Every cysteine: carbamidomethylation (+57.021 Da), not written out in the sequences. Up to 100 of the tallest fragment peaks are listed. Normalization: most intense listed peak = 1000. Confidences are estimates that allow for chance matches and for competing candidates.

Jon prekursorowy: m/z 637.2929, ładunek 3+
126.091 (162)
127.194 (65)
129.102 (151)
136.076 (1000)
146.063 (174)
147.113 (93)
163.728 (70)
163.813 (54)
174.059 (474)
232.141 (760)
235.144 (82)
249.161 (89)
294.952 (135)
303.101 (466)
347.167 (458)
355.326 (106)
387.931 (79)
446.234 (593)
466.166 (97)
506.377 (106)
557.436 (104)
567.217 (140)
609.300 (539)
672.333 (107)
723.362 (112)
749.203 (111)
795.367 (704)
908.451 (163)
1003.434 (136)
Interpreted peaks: 232.141 -> y2+; 347.167 -> y3+; 446.234 -> y4+; 609.300 -> y5+; 795.367 -> y7+; 908.451 -> y8+; 672.333 -> y12++; 174.059 -> b1+; 303.101 -> b2+; 466.166 -> b3+; 567.217 -> b4+; 146.063 -> a1+; 136.076 -> imm. Y
Call: (ac)-MEYTGSKYIGEYVDGR, near certain
PTMs: acetylation on the N-terminus
Mass error: +0.3 ppm
Explained intensity: 77%
Bond coverage: 10 of 15
Measured neutral mass: 1908.857 Da
Order not fixed by the main ion series: G5-Y8, G10-E11, G15-R16

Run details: This sample is of Homo sapiens origin. Proteins were digested with trypsin. These are HCD spectra.